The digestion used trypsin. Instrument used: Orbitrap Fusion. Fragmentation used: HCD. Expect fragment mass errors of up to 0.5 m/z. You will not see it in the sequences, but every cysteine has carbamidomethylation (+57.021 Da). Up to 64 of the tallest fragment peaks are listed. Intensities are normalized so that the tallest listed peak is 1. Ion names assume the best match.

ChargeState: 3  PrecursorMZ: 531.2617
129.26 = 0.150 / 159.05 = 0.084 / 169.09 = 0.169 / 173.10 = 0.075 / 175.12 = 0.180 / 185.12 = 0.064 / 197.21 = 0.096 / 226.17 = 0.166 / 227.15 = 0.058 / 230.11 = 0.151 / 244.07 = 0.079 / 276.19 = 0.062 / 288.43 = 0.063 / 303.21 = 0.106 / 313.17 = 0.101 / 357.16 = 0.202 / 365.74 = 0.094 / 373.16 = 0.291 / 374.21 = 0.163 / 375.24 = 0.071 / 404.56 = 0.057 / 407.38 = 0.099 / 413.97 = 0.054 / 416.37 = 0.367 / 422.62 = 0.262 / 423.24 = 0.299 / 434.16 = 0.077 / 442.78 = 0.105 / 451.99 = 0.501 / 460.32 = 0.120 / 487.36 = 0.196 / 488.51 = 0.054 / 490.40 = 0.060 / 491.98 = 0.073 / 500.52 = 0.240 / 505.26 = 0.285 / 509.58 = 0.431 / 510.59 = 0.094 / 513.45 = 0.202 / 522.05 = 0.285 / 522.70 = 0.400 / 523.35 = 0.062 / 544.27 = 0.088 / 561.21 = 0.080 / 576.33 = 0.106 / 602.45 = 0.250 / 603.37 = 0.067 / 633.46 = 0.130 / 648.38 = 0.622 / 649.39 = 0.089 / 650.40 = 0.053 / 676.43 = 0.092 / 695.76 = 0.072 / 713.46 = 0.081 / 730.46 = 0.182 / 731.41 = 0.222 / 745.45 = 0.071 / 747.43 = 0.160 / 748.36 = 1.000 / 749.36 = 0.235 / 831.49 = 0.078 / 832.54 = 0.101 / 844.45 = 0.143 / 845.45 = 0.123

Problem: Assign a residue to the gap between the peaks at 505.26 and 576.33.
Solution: That is a gap of 71.07, so it matches alanine (A) (residue mass 71.04).

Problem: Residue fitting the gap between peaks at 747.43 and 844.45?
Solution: The distance between the peaks is 97.02, which fits the residue mass of proline (P), 97.05.

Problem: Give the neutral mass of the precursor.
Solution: The neutral mass is 1590.763 Da, from (m/z − 1.00728) × 3.

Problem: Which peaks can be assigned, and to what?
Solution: 276.19: y2 | 373.16: y3 | 460.32: y4 | 561.21: y5 | 648.38: y6 | 747.43: y7 | 844.45: y8 | 434.16: b4 | 505.26: b5 | 576.33: b6 | 633.46: b7 | 748.36: b8 | 544.27: y11^2 or y5-NH3 | 649.39: y6 isotope | 749.36: b8 isotope

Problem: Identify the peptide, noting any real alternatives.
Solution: RGYGAAGDPVSTSPKE, secure

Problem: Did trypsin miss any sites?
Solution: The enzyme failed to cut after R1 and K15, giving a count of 2.

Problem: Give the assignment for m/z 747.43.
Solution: m/z 747.43 is due to y7, that is, the last 7 residues (VSTSPKE), charge 1+.

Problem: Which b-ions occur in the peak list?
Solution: b4, b5, b6, b7 and b8.